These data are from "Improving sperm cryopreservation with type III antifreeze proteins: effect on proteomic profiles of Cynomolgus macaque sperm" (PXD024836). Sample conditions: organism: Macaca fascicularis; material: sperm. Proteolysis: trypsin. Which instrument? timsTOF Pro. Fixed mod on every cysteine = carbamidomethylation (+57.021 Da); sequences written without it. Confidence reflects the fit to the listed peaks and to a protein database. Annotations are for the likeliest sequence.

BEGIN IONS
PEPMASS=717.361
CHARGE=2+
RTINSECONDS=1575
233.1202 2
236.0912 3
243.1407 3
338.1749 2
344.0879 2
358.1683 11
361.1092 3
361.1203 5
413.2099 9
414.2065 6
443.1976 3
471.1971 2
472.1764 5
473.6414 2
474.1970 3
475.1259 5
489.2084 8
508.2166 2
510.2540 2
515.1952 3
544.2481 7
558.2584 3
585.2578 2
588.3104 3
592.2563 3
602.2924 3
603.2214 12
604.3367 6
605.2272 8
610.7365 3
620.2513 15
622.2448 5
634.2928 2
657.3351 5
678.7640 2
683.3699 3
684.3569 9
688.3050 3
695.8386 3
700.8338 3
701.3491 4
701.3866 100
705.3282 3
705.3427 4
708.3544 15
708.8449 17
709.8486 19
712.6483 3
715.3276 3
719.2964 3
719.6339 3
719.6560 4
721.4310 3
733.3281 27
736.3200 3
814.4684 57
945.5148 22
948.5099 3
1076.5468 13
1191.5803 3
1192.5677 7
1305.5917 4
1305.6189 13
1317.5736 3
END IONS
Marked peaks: 243.14 = b2 | 358.17 = b3 | 471.20 = b4-18 | 472.18 = b4-17 | 489.21 = b4 | 592.26 = a5 | 603.22 = b5-17 | 604.34 = y6 | 620.25 = b5 | 683.37 = y7-18 | 684.36 = y7-17 | 701.39 = y7 | 708.35 = prec-18^2 | 708.84 = prec-17^2 | 715.33 = b6-18 | 733.33 = b6 | 814.47 = y8 | 945.51 = y9 | 1076.55 = y10 | 1191.58 = y11 | 1305.62 = y12
Rank 1: KNDMMLPSGALTR 99%
Monoisotopic mass: 1432.7167 Da
Explained intensity: 67%
Backbone bonds with an ion: 7 of 12
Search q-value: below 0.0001
Precursor neutral mass: 1432.707 Da
Residues the ladder does not order: S8-R13